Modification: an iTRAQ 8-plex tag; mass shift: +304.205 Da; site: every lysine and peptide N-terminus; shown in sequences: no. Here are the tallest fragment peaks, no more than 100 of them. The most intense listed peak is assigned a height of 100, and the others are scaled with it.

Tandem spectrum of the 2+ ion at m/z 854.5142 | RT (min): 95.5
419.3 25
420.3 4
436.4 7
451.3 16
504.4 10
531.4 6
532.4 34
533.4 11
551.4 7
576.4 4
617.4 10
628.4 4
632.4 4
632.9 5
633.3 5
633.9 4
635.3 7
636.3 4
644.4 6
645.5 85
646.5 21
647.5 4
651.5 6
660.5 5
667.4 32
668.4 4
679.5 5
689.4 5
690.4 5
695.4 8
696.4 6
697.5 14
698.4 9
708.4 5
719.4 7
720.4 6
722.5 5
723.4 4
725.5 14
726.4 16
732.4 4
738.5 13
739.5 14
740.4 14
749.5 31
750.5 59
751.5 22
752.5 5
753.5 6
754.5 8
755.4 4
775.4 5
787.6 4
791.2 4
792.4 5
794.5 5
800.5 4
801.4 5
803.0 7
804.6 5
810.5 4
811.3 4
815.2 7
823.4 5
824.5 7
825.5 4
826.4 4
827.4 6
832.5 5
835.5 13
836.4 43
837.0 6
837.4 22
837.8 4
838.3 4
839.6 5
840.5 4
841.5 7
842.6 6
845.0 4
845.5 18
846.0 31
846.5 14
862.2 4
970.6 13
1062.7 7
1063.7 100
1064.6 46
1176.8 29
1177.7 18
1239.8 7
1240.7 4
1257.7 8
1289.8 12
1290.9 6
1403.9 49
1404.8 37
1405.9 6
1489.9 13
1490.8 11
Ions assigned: 419.3 b1; 420.3 b1 13C; 451.3 y1; 504.4 a2; 532.4 b2; 533.4 b2 13C; 617.4 a3; 628.4 b3-NH3; 645.5 b3; 646.5 b3 13C; 651.5 y3; 725.5 b4-NH3; 738.5 y4; 824.5 b5-NH3; 825.5 b5-NH3 13C; 841.5 b5; 846.0 prec-H2O 2+; 970.6 b6; 1063.7 y7; 1064.6 y7 13C; 1176.8 y8; 1177.7 y8 13C; 1239.8 b9-H2O; 1257.7 b9; 1289.8 y9; 1290.9 y9 13C
Possible sequences:
  NILPVESSLK (high)
PTMs: only the fixed ones
Molecular formula: C63[13C]14H134N18[15N]2O22
Intensity explained: 43%
Taxon: Mus musculus
Neutral mass: 1707.014 Da
Order not shown by the fragments: P4-V5, S8-L9

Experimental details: Sample from Mus musculus. The study asks which proteins bind neuronal PI3K in response to astrocyte-secreted signals. Sample details: strain: Ht22; material: cells; extract: PI3K p85 immunoprecipitate; mixed channels: astrocyte conditioned media x3, cell-free media x3, blocking-peptide negative control. The digestion used trypsin. The instrument in this experiment was Orbitrap Fusion; ions were fragmented by CID. Fragment tolerance: 0.5 m/z.